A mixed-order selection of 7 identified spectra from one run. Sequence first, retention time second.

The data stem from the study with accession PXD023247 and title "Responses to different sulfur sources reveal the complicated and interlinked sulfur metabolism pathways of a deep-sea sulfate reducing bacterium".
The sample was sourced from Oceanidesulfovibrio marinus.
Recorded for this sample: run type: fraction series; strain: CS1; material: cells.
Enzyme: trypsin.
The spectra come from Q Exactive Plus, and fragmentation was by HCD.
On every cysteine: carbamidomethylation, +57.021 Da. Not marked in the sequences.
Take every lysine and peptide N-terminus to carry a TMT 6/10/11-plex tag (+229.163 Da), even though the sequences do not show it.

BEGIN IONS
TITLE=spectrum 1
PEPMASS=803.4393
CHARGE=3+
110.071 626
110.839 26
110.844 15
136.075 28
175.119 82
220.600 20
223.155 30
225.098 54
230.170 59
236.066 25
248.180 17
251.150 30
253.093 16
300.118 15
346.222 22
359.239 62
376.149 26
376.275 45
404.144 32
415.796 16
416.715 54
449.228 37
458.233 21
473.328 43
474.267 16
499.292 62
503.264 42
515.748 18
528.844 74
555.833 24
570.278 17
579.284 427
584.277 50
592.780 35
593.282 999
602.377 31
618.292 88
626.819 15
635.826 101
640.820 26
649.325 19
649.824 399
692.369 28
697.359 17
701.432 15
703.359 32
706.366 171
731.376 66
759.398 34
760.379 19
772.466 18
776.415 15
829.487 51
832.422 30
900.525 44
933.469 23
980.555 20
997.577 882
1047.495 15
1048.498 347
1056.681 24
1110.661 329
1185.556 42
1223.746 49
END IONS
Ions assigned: y1 175.119; y3 359.239; y6 701.432; y7 772.466; y8 829.487; y9 900.525; y10 997.577; y10++ 499.292; y11 1110.661; y11++ 555.833; y12 1223.746; b3 503.264; b4 618.292; b5 731.376; b6 832.422; b7 933.469; b8 1048.498; b9 1185.556; b9++ 593.282; b10++ 649.824; b11++ 706.366; y10-NH3 980.555; b9-H2O++ 584.277; b10-H2O++ 640.820; b11-H2O++ 697.359; int(HI-CO) 223.155; int(DH-CO) 225.098; int(HI) 251.150; int(DH) 253.093; immonium H 110.071; intact tag 230.170
Peptide: TGDDITTDHILPAGAQITALR
Confidence: confident, 99%
tR = 41.5 min

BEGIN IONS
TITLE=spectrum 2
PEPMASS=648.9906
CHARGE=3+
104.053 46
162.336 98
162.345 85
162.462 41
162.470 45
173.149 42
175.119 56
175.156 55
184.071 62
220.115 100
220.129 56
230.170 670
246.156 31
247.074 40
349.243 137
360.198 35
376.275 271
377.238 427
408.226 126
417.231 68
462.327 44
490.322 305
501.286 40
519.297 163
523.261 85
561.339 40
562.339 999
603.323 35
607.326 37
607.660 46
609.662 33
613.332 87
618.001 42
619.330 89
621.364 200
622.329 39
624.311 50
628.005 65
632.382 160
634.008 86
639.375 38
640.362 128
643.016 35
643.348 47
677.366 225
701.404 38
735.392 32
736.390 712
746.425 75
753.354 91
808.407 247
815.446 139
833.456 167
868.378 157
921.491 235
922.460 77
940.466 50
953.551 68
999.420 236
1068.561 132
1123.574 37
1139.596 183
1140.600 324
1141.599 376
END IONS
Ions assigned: y1 175.119; y2 246.156; y3 360.198; y4 523.261; y5 624.311; y6 753.354; y7 868.378; y8 999.420; b3 519.297; b4 632.382; b5 746.425; b6 833.456; b3-H2O 501.286; b6-H2O 815.446; immonium M 104.053; intact tag 230.170
Peptide: TSTINSIMDETYNAR
Confidence: confident, 99%
Probably mixed in: FLMDGEK, charge 2, m/z 649.37; its peaks: y1 376.275; b2 490.322; y3 562.339; b3 621.364; y4 677.366; b4 736.390; y5 808.407; y6 921.491; b6 922.460
tR = 37.6 min

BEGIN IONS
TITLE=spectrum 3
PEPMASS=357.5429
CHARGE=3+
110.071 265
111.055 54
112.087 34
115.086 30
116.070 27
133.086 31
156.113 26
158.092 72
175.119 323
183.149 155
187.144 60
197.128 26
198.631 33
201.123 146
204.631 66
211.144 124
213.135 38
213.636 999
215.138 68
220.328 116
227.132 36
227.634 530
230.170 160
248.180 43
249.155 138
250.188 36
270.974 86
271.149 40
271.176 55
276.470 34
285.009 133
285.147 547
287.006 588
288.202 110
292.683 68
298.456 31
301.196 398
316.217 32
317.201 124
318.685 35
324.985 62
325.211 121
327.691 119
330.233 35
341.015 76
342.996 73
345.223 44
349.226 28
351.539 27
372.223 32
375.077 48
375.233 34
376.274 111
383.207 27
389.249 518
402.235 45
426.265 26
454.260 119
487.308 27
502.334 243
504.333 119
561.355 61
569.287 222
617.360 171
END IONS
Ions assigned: y1 175.119; y2 288.202; y3 389.249; y4 502.334; y5 617.360; b1 317.201; b2 454.260; b2++ 227.634; b3 569.287; b3++ 285.147; y1-NH3 158.092; y2-NH3 271.176; y3-NH3 372.223; b5-H2O++ 383.207; a2 426.265; precursor-H2O+++ 351.539; int(IT-CO) 187.144; int(IT-H2O) 197.128; int(IT) 215.138; immonium H 110.071; immonium R-NH3 112.087; intact tag 230.170
Peptide: SHDITLR
Confidence: confident, 99%
tR = 13.4 min

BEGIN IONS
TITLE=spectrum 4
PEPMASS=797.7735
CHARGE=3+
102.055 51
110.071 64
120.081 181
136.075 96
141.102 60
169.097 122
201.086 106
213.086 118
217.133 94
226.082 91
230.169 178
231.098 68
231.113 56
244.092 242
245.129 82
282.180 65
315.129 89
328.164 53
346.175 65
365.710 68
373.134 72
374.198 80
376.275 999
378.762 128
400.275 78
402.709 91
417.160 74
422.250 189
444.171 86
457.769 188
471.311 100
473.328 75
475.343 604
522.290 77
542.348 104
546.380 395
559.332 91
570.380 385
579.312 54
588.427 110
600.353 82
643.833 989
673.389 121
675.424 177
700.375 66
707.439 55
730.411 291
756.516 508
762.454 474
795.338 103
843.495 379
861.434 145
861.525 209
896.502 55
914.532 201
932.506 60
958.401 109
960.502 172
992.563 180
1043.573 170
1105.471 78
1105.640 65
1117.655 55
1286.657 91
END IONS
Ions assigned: y1 376.275; y2 475.343; y3 546.380; y4 675.424; y5 762.454; y6 861.525; y7 992.563; y8 1105.640; b2 400.275; b3 471.311; b4 542.348; b5 673.389; b6 730.411; b7 843.495; b8 914.532; b9 1043.573; b11 1286.657; int(AE) 201.086; int(EN-H2O) 226.082; int(MV) 231.113; int(EN) 244.092; int(IM) 245.129; int(AEN) 315.129; int(ENE) 373.134; int(AENE) 444.171; immonium E 102.055; intact tag 230.169
Peptide: VAAAMGIAENEIMVSEAVK
Confidence: confident, 99%
Probably mixed in: AVAEM[Oxidation]GGVPDPFTLELAEPEALHPPK, charge 4, m/z 798.18; its peaks: y2 473.328; y3 570.380; b4 600.353; y4 707.439; b7 861.434; b8 960.502; y8 1117.655
tR = 53.8 min

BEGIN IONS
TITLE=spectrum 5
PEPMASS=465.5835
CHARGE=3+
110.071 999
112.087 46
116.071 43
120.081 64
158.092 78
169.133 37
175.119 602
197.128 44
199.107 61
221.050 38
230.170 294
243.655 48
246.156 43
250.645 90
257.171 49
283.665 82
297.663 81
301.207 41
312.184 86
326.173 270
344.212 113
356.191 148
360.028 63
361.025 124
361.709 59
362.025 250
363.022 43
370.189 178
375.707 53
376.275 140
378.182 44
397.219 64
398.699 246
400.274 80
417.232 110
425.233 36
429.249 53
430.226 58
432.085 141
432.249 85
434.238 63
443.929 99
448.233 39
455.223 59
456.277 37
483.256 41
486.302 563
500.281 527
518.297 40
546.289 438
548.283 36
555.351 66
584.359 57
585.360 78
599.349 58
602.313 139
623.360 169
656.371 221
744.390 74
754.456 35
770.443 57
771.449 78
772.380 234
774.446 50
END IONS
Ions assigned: y1 175.119; y4 486.302; y4++ 243.655; y5 623.360; y5++ 312.184; y7++ 425.233; b1 301.207; b2 432.249; b3 546.289; b5 772.380; b6++ 455.223; y1-NH3 158.092; a3 518.297; a5 744.390; int(PT) 199.107; immonium H 110.071; immonium R-NH3 112.087; intact tag 230.170
Peptide: AMNPEHPTIR
Confidence: fairly confident, 90%
tR = 15.8 min

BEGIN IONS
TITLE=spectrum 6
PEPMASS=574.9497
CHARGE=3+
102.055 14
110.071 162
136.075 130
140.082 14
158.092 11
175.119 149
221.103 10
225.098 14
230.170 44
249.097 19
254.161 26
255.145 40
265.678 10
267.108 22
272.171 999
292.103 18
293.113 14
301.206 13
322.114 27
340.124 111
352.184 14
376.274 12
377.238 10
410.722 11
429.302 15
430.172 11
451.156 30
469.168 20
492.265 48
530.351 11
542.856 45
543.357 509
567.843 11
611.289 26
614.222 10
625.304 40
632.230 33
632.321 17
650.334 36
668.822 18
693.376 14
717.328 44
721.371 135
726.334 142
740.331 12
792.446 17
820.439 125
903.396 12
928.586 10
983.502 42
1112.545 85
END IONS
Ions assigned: y1 175.119; y2 272.171; y5 611.289; y6 740.331; y7 903.396; b1 377.238; b2 492.265; b4 650.334; b5 721.371; b6 820.439; b7 983.502; b8 1112.545; b9++ 625.304; b10++ 668.822; b11++ 726.334; y1-NH3 158.092; y2-H2O 254.161; y2-NH3 255.145; b4-H2O 632.321; b11-H2O++ 717.328; a5 693.376; a6 792.446; int(HS) 225.098; int(EH-H2O) 249.097; int(EH) 267.108; int(YE) 293.113; int(HSD-H2O) 322.114; int(HSD) 340.124; int(YEH) 430.172; int(EHSD) 469.168; immonium E 102.055; immonium H 110.071; immonium Y 136.075; intact tag 230.170
Peptide: FDGTAVYEHSDPR
Confidence: confident, 99%
tR = 23.1 min

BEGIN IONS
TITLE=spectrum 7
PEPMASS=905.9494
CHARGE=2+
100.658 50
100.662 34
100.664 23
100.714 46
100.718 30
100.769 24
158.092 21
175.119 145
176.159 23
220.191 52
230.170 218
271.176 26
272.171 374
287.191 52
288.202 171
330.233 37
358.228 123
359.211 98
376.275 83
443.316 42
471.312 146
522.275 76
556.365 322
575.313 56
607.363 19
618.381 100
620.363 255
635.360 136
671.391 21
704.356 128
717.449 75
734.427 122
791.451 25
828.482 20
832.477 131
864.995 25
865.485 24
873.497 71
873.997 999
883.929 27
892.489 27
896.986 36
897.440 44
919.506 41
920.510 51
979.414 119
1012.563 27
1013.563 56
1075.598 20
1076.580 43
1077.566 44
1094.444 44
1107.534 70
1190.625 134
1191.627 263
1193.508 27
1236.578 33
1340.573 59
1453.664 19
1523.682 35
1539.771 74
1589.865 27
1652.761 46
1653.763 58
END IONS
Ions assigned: y1 175.119; y2 288.202; y5 575.313; y6 704.356; y8 979.414; y9 1094.444; y10 1193.508; y11 1340.573; y12 1453.664; b1 287.191; b2 358.228; b3 471.312; b4 618.381; b5 717.449; b6 832.477; b8 1107.534; b9 1236.578; b12 1523.682; y1-NH3 158.092; y2-NH3 271.176; a2 330.233; a3 443.316; precursor-NH3++ 897.440; intact tag 230.170
Peptide: GAIFVDCDETGELR
Confidence: confident, 99%
Probably mixed in: EYLVGQGVDPM[Oxidation]K, charge 2, m/z 905.49; its peaks: y1 376.275; b2 522.275; y3 620.363; b3 635.360; b4 734.427; b5 791.451; b6 919.506; b8 1075.598; b9 1190.625
tR = 36.1 min